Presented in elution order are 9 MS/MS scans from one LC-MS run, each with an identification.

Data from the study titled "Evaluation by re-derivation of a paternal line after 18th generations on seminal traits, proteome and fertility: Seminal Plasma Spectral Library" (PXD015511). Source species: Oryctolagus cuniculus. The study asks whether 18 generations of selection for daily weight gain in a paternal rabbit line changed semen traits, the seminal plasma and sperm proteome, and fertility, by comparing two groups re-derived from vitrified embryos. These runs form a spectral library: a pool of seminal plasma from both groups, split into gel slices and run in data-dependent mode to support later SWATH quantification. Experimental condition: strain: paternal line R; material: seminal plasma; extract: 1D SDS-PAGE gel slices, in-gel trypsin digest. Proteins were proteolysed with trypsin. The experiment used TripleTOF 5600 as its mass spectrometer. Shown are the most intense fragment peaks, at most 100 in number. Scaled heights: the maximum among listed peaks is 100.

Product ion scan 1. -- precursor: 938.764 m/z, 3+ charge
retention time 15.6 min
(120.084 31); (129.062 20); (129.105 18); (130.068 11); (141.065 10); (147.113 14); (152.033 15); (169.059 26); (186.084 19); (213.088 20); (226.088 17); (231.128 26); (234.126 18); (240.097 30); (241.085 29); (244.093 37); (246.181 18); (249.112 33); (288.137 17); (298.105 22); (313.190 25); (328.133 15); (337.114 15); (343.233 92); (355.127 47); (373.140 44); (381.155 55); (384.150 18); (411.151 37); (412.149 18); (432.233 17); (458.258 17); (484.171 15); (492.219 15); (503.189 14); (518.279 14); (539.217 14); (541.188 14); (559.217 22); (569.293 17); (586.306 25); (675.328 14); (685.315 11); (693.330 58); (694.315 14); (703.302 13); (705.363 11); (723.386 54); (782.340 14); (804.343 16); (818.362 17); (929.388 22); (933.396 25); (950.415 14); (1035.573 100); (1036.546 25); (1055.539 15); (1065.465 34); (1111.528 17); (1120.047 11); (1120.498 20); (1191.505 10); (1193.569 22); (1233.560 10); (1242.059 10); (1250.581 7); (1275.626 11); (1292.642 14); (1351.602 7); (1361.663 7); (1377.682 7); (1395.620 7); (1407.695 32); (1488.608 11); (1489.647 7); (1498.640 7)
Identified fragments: y1 +K 147.113, y2 +V 246.181, y3 +P 343.233, y4 +D 458.258, y6 +HQ 723.386, y9 +PSK 1035.573, y9^2 518.279, y11 +QE 1292.642, y12 +D 1407.695, y19^2 1120.047, y20^2 +F 1193.569, y21^2 +N 1250.581, b2 +GQ 186.084, y5-NH3 569.293, y6-H2O 705.363, y11-NH3 1275.626, y19-NH3^2 1111.528, y21-NH3^2 1242.059, b2-NH3 169.059, b3-NH3 298.105, b4-NH3 412.149, b5-NH3 559.217, int PSKHQD 693.330
Best candidate: GQENFEEQDTTKDQEPSKHQDPVK
Confidence in the match: 99%
Monoisotopic mass: 2813.2740 Da
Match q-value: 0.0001

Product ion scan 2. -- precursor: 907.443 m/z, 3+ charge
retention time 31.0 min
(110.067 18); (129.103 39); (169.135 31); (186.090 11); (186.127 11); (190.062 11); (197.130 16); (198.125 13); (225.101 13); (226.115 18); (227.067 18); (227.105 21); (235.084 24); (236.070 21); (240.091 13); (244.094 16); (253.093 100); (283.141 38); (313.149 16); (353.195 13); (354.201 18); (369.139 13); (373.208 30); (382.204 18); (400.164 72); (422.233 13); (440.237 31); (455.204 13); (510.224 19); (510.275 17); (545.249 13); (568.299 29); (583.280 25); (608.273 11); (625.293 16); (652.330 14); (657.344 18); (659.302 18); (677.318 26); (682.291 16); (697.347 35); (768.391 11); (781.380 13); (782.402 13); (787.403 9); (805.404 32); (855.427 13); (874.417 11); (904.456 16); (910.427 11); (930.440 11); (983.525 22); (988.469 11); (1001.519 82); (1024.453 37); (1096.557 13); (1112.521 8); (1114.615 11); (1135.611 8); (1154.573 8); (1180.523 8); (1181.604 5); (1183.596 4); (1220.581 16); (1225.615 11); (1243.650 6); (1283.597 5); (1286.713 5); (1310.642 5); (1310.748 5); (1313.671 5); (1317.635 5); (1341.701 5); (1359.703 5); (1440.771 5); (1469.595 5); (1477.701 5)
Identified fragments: y6 677.318, y7 +K 805.404, y8 +V 904.456, y9 +P 1001.519, y10 +I 1114.615, b2 +DH 253.093, b3 +F 400.164, b6 +PAN 682.291, b9 +VQD 1024.453, b11 +PV 1220.581, y1-H2O 129.103, y5-NH3 545.249, y6-H2O 659.302, y7-H2O 787.403, y9-H2O 983.525, y22-H2O^2 1225.615, b2-H2O 235.084, a2 225.101, int PAN 283.141, int PANVQD 625.293, int PVKDQE 697.347
Best candidate: DHFPANVQDPVEEQIPVKDQEASK
Confidence in the match: 90%
Monoisotopic mass: 2719.3089 Da
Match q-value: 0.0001

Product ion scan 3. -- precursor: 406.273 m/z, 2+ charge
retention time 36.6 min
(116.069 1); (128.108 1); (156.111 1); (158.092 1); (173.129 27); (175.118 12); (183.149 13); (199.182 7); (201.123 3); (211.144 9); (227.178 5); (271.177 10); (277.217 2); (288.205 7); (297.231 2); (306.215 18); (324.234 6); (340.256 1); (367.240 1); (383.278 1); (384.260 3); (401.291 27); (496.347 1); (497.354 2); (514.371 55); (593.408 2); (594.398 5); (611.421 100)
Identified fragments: y1 +R 175.118, y2 +L 288.205, y3 +L 401.291, y4 +L 514.371, y5 +P 611.421, y5^2 306.215, b2 +SL 201.123, y1-NH3 158.092, y2-NH3 271.177, y3-H2O 383.278, y3-NH3 384.260, y5-NH3 594.398, a2 173.129, int LP-CO 183.149, int LP 211.144, int LLL 340.256
Best candidate: SLPLLLR
Confidence in the match: 98%
Monoisotopic mass: 810.5327 Da
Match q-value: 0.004

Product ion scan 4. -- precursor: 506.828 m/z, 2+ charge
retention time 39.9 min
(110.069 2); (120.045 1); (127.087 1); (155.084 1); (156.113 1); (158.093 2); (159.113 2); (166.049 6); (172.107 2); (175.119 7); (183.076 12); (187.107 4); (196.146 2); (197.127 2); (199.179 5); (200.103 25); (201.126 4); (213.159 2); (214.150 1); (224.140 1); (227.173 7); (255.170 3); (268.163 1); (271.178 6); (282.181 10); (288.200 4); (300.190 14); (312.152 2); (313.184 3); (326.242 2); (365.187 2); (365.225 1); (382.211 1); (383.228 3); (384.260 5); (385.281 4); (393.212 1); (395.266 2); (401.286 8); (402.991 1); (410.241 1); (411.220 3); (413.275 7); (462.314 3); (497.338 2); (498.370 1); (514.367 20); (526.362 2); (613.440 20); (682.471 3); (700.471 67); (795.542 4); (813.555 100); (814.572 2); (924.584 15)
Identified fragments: y1 +R 175.119, y2 +L 288.200, y3 +L 401.286, y4 +L 514.367, y5 +V 613.440, y6 +S 700.471, y7 +L 813.555, b2 +AQ 200.103, b3 +L 313.184, y1-NH3 158.093, y2-NH3 271.178, y3-NH3 384.260, y4-NH3 497.338, y7-H2O 795.542, y8-NH3 924.584, b2-NH3 183.076, b4-H2O 382.211, a2 172.107, int SV-CO 159.113, int SV 187.107, int LL-CO 199.179, int VL 213.159, int LL 227.173, int LSV-H2O 282.181, int LSV 300.190, int VLL 326.242, int LSVL 413.275
Best candidate: AQLSVLLLR
Confidence in the match: 99%
Monoisotopic mass: 1011.6441 Da
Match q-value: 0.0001

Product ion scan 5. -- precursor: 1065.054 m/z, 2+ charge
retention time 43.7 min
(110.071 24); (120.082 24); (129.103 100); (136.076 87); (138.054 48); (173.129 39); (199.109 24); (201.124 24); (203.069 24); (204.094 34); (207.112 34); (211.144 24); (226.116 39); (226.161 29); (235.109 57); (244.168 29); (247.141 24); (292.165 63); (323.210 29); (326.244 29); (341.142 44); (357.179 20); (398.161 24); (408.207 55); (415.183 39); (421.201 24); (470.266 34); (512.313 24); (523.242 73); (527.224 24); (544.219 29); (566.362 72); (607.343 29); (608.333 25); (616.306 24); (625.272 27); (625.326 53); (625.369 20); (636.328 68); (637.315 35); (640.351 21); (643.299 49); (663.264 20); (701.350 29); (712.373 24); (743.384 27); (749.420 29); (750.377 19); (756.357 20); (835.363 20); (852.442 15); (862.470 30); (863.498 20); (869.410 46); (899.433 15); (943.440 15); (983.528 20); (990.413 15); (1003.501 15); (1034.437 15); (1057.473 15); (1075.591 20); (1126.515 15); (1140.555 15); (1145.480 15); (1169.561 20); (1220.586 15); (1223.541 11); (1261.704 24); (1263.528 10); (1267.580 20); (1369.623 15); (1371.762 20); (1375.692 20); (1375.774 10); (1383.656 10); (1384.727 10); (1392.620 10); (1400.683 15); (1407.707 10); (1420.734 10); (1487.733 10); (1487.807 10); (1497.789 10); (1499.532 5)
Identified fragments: y4 408.207, y5 +D 523.242, y6 +I 636.328, y7 +I 749.420, b2 +SF 235.109, b5 +YKV 625.326, b7 +ED 869.410, y1-H2O 129.103, y14-NH3 1487.733, b15-H2O^2 852.442, a2 207.112, int LVL 326.244, int DGEL 415.183, immonium F 120.082, immonium Y 136.076
Best candidate: SFYKVEDGELVLIIDSSSK
Confidence in the match: 90%
Monoisotopic mass: 2128.0940 Da
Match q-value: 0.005

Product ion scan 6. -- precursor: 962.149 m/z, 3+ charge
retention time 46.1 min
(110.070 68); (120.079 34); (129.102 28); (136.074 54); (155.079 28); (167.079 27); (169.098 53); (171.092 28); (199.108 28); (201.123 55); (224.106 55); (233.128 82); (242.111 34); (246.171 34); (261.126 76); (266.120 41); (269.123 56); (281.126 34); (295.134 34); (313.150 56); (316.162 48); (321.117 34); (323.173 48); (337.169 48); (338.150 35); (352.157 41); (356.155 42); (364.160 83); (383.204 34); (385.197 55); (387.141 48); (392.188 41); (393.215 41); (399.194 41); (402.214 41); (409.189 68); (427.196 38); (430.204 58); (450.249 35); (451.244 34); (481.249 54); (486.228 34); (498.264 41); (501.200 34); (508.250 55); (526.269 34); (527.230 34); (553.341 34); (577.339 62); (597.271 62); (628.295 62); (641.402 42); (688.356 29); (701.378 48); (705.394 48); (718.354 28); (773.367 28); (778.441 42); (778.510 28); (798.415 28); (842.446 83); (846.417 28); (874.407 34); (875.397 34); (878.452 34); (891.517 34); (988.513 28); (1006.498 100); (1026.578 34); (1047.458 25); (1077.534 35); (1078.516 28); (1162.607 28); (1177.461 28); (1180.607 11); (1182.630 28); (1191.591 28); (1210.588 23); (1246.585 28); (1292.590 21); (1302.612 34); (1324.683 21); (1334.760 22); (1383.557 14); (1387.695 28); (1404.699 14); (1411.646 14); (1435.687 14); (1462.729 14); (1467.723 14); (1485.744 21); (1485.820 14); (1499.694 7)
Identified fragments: y3 +M(ox)VK 393.215, y5 +AI 577.339, y6 +Q 705.394, y7 +H 842.446, y9 +AL 1026.578, y14 1485.744, y19^2 1006.498, b4 269.123, b5 +S 356.155, b6 +A 427.196, b7 +V 526.269, b14 1302.612, y1-H2O 129.102, y6-NH3 688.356, b5-H2O 338.150, b6-H2O 409.189, b7-H2O 508.250, a6 399.194, a7 498.264, int PGS 242.111, int PGSA 313.150, int PAF 316.162, int PAFN 430.204, immonium H 110.070, immonium F 120.079, immonium Y 136.074
Best candidate: GGPGSAVSPYPAFNPSSDVAALHQAIM(ox)VK
Confidence in the match: 90%
Monoisotopic mass: 2883.4225 Da
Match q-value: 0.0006

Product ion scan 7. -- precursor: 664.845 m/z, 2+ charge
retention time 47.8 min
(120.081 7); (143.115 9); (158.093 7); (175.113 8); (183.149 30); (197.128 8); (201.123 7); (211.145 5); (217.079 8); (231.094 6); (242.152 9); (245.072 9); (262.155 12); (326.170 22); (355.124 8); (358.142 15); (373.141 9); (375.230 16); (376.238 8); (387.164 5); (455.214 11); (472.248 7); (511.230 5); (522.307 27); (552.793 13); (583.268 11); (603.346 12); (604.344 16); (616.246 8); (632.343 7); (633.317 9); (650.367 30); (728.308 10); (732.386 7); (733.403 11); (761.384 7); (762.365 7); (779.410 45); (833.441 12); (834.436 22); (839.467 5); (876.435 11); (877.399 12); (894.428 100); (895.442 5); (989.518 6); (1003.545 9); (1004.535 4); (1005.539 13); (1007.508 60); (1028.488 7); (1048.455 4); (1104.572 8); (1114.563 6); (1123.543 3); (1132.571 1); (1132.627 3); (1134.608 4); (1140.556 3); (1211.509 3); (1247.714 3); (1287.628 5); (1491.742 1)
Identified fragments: y2 +SR 262.155, y3 +L 375.230, y4 +F 522.307, y5 +Q 650.367, y6 +E 779.410, y7 +D 894.428, y8 +L 1007.508, y9 +P 1104.572, y9^2 552.793, y1-NH3 158.093, y5-H2O 632.343, y6-H2O 761.384, y7-H2O 876.435, y7-NH3 877.399, y8-H2O 989.518, a2 197.128, int IP-CO 183.149, int LS 201.123, int IP 211.145, int PLDE 455.214, immonium F 120.081
Best candidate: (pyro)-QIPLDEQFLSR
Confidence in the match: 99%
Monoisotopic mass: 1327.6772 Da
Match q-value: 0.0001

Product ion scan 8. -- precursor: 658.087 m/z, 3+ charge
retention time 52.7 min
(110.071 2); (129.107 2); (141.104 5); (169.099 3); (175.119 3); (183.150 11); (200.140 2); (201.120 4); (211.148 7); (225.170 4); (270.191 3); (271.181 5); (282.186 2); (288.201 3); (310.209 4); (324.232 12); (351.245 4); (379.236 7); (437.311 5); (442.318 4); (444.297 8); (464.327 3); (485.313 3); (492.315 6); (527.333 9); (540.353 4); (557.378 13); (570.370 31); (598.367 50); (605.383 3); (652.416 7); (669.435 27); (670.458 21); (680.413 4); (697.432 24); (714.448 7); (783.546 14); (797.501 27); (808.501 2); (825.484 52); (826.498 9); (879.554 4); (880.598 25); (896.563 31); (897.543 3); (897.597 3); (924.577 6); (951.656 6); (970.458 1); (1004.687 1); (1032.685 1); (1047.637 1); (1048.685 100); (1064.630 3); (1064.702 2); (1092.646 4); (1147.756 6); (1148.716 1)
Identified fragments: y1 +R 175.119, y2 +L 288.201, y4 +GV 444.297, y5 +L 557.378, y6 +L 670.458, y7 +L 783.546, y8 +P 880.598, y10 +PA 1048.685, y11 +V 1147.756, b2 +RL 270.191, b5 +TVG 527.333, b6 +A 598.367, b7 +V 697.432, b8 +Q 825.484, b9 +V 924.577, b11 +PA 1092.646, y2-NH3 271.181, y5-NH3 540.353, b7-NH3 680.413, a6 570.370, a7 669.435, a8 797.501, a9 896.563, prec-NH3^3 652.416, int PA 169.099, int PAPL 379.236, int PLLL 437.311, int PAPLL 492.315
Best candidate: RLTVGAVQVPAPLLLGVLR
Confidence in the match: 99%
Monoisotopic mass: 1971.2357 Da
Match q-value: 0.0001

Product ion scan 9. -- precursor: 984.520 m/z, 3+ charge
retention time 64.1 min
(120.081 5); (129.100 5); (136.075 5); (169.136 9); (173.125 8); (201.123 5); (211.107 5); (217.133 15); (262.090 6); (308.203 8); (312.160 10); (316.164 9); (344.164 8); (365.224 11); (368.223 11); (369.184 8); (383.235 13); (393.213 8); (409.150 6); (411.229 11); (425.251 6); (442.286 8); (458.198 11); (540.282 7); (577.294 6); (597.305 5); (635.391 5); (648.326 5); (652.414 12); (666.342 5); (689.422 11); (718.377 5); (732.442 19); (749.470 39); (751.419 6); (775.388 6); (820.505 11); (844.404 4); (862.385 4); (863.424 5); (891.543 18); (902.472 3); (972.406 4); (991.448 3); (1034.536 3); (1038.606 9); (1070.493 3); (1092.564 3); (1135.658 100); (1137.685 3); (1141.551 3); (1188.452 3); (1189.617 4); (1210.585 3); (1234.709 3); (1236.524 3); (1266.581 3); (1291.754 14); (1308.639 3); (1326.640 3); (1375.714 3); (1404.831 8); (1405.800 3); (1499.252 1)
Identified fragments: y4 442.286, y6 +PL 652.414, y7 +P 749.470, y8 +A 820.505, y9 +A 891.543, y10 +F 1038.606, y11 +P 1135.658, y12 +V 1234.709, y13 +G 1291.754, y14 +L 1404.831, b2 +(pyro)-QV 211.107, b3 +T 312.160, b4 +V 411.229, y3-NH3 368.223, y4-NH3 425.251, y6-NH3 635.391, y7-NH3 732.442, b4-H2O 393.213, b12-CH4SO 1189.617, int VT 201.123, int PFA 316.164, int M(ox)PV 344.164, immonium F 120.081
Best candidate: (pyro)-QVTVQGSLM(ox)PVNM(ox)FLGVPFAAPPLGPLR
Confidence in the match: 90%
Monoisotopic mass: 2950.5449 Da
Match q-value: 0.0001